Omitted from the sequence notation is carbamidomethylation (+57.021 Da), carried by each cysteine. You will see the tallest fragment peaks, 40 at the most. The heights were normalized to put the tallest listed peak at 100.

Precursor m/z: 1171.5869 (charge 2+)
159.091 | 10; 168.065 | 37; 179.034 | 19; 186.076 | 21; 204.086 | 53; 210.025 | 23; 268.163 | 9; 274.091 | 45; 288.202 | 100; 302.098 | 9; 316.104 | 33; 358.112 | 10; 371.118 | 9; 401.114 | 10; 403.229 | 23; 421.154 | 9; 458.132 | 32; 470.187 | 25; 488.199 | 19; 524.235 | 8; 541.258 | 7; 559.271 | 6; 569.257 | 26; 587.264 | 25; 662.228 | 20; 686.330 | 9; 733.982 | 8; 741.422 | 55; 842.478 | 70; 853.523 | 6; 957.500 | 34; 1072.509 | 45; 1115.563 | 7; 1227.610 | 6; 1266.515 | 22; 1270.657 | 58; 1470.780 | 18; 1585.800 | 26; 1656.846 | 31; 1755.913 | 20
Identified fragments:
m/z 288.202: y2
m/z 302.098: internal EGD
m/z 403.229: y3
m/z 470.187: b5-H2O
m/z 488.199: b5
m/z 559.271: a6
m/z 569.257: b6-H2O
m/z 587.264: b6
m/z 686.330: b7
m/z 741.422: y7
m/z 842.478: y8
m/z 957.500: y9
m/z 1072.509: b11
m/z 1270.657: b13
m/z 1470.780: y14
m/z 1585.800: y15
m/z 1656.846: y16
m/z 1755.913: y17
First choice: VEGDSVVADSLVVDDTPAAVDIR, probability 99%
Mods: none
Elemental formula: C99H164N26O39
Error: -2.4 ppm
Backbone bonds with an ion: 12 of 22
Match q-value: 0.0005
Source protein: Uncharacterized protein isoform X1 (LOC106589948, A0A1S3Q909)

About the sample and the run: The analysed material came from Salmo salar. The proteins underwent trypsin digestion. Source instrument: Q Exactive.